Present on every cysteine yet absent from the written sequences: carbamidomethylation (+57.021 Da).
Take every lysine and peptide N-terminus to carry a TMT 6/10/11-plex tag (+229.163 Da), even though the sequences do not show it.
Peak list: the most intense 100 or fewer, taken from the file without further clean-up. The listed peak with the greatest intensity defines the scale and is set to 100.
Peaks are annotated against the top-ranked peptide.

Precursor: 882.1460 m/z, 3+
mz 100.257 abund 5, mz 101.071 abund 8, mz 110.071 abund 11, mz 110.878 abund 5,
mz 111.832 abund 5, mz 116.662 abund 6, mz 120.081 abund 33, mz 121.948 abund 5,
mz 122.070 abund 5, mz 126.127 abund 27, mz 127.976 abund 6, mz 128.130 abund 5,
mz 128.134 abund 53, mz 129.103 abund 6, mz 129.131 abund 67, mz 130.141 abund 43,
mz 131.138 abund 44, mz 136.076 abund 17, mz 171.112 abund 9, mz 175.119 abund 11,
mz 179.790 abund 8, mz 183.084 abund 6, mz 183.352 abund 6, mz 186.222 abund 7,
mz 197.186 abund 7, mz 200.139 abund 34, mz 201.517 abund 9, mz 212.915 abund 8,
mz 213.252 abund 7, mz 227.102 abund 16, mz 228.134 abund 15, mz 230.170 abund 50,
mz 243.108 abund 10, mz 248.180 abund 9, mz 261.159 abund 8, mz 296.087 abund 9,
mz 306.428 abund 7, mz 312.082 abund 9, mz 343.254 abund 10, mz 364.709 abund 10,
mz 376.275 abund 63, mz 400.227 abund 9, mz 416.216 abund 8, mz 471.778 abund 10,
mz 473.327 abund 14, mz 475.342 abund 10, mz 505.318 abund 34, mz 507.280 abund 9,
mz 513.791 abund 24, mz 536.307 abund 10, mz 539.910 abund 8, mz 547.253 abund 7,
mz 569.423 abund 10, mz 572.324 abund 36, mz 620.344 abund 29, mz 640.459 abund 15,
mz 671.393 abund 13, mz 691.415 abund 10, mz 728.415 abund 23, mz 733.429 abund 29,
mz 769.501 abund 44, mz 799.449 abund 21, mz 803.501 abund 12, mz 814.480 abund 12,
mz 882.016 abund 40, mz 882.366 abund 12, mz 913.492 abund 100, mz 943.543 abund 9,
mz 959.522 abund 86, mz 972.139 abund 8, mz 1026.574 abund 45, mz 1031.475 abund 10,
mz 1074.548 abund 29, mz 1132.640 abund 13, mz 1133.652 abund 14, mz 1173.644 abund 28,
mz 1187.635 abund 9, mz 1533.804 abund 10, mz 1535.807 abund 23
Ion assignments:
mz,ion
376.275,y1 +K
505.318,y2 +E
620.344,y3 +D
733.429,y4 +I
959.522,y6 +PE
1074.548,y7 +D
1187.635,y8 +L
572.324,b3 +NLD
671.393,b4 +V
728.415,b5 +G
799.449,b6 +A
913.492,b7 +N
1026.574,b8 +I
1173.644,b9 +F
171.112,int(IG)
200.139,int(NI-28)
227.102,int(PE)
228.134,int(NI)
243.108,int(GAN)
261.159,int(IF)
120.081,imm. F
230.170,tag ion
126.127,reporter ion
128.130,reporter ion
128.134,reporter ion
129.131,reporter ion
130.141,reporter ion
131.138,reporter ion
Top hit: NLDVGANIFIGNLDPEIDEK (0.99)
Calculated mass: 2643.4161 Da; Intensity explained: 64%; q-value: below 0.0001; Source protein: RRM domain-containing protein (SF3B4, A0ABI8AAL3); Organism: Felis catus; Residues whose order the peaks leave open: N1-D3, I10-N12, P15-E16

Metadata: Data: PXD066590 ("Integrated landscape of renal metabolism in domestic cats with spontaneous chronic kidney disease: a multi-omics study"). Species: Felis catus. The sample: material: kidney cortex. Peptides were generated by digestion with trypsin. The instrument used was Orbitrap Fusion Lumos.